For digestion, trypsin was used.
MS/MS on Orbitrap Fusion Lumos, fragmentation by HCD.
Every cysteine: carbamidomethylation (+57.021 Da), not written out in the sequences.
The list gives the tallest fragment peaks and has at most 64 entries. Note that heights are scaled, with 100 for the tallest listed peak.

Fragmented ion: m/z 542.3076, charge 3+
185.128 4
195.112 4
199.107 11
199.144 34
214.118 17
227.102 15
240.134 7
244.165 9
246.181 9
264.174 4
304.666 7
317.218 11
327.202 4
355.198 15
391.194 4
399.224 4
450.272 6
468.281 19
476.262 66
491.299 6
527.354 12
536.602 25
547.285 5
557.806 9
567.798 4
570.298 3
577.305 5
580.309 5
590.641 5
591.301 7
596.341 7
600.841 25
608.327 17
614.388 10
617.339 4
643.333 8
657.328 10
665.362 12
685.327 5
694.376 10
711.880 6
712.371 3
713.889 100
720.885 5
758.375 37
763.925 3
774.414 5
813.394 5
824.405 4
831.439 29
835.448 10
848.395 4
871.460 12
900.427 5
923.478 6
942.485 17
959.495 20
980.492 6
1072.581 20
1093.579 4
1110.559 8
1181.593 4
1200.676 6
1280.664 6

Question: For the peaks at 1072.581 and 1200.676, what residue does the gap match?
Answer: The spacing comes out at 128.095. That corresponds to lysine (K), residue mass 128.095.

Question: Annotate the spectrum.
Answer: 185.128 is int(IA), 199.107 is int(PE-CO), 199.144 is b2, 227.102 is int(PE), 246.181 is y2, 317.218 is y3, 355.198 is int(PEK), 468.281 is int(PEKL), 476.262 is y13 3+, 527.354 is y5, 596.341 is int(PEKLQ), 600.841 is y11 2+, 614.388 is y6, 665.362 is y12 2+, 713.889 is y13 2+, 774.414 is y7, 831.439 is y8, 959.495 is y9, 1072.581 is y10, 1200.676 is y11

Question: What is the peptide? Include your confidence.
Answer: {"VVPEKLQGCSPIAVK": "high"}